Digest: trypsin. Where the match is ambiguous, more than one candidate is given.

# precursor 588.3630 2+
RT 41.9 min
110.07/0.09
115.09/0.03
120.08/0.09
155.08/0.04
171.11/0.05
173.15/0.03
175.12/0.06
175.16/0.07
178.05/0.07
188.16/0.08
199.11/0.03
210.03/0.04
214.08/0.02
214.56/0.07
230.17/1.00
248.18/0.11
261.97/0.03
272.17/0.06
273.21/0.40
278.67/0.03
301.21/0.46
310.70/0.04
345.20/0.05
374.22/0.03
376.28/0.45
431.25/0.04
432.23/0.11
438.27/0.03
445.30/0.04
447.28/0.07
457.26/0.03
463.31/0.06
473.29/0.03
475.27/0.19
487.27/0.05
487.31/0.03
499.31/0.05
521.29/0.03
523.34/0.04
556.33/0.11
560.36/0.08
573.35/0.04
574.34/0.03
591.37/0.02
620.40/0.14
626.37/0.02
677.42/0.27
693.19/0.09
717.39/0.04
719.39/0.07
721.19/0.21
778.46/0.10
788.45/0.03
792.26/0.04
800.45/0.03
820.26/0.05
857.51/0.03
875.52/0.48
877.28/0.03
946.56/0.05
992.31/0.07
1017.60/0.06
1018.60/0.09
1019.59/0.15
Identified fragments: y1 +K[TMT6plex] = 376.28 | y2 +F = 523.34 | y3 +P = 620.40 | y4 +G = 677.42 | y5 +T = 778.46 | y6 +P = 875.52 | y6^2 = 438.27 | b1 +[TMT6plex]-A = 301.21 | b3 +PT = 499.31 | b4 +G = 556.33 | b6 +PF = 800.45 | y6-H2O = 857.51 | a1 = 273.21 | int GP = 155.08 | int PT-CO = 171.11 | int PT = 199.11 | F immonium = 120.08 | cleaved tag = 230.17
Candidate: [TMT6plex]-APTGPFK[TMT6plex]
Confidence in the match: 99%
Runners-up: none in contention
PTMs: a TMT 6/10/11-plex tag on the N-terminus and a TMT 6/10/11-plex tag on K7
Formula: C50[13C]8H92N10[15N]2O13
Mass error: -0.1 ppm
Share of listed intensity explained: 58%
Bond coverage: 6 of 6
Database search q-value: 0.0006
From protein: Tropomodulin-1 (TMOD1, P28289)
Location: 57-63
Measured neutral mass: 1174.711 Da